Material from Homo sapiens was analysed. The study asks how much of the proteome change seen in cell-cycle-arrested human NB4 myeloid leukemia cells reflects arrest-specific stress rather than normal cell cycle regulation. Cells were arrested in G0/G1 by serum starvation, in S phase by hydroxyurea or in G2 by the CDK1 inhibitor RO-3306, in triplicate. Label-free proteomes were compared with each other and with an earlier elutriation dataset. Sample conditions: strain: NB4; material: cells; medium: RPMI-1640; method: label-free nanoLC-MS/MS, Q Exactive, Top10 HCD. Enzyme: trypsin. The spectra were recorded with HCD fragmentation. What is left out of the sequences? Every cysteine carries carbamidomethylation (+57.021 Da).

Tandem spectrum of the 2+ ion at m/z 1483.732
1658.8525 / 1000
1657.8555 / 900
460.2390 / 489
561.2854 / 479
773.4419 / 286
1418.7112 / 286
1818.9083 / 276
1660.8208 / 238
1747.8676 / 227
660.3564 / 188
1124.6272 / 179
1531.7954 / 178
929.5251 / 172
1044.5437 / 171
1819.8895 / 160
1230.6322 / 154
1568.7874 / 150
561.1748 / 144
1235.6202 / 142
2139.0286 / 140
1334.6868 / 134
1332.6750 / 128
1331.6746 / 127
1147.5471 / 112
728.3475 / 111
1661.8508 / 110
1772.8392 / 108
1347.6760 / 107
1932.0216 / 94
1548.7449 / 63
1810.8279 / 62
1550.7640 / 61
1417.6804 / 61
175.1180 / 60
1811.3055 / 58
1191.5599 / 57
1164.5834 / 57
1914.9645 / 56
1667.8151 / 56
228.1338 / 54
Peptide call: ILGQEGDASYLASEISTWDGVIVTPSEK with an M+1 precursor (0.80); alternatively ILGQ(+0.98)EGDASYLASEISTWDGVIVTPSEK (0.10)
A deamidated peptide is hard to tell from a heavier isotope of the unmodified one.
Protein: Interleukin enhancer-binding factor 2 (ILF2, Q12905)
Position in protein: 329-356
Observed mass: 2965.449 Da (M+1 peak)
Fragment annotation (top candidate):
| m/z | ion |
|---|---|
| 460.2390 | y4 |
| 561.2854 | y5 |
| 660.3564 | y6 |
| 773.4419 | y7 |
| 929.5251 | y9 |
| 1044.5437 | y10 |
| 1230.6322 | y11 |
| 1331.6746 | y12 |
| 1418.7112 | y13 |
| 1531.7954 | y14 |
| 1660.8208 | y15 |
| 1747.8676 | y16 |
| 1818.9083 | y17 |
| 1147.5471 | b11 |
| 1914.9645 | y18-NH3 |
| 1417.6804 | y27-H2O++ |
| 1332.6750 | y12 isotope |